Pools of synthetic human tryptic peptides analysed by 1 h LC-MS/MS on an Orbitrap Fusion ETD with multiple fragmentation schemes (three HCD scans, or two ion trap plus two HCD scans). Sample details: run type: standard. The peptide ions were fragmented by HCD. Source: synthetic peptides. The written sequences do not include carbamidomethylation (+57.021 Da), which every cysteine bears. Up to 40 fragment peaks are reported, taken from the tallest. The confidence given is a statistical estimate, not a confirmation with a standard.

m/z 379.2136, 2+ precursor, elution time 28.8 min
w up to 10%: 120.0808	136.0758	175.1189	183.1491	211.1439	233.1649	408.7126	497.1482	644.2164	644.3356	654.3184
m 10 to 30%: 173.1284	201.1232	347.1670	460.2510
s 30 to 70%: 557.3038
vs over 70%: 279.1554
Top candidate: ISPLGDR, near certain, 99%
PTMs: none | Chemical formula: C32H56N10O11 | Error: -0.5 ppm | Cleavages seen: 5 of 6 | Precursor neutral mass: 756.413 Da | Order not shown by the fragments: G5-D6
Fragment assignments:
173.1284,a2
175.1189,y1
183.1491,int(PL-CO)
201.1232,b2
211.1439,int(PL)
279.1554,y5++
347.1670,y3
460.2510,y4
557.3038,y5
644.3356,y6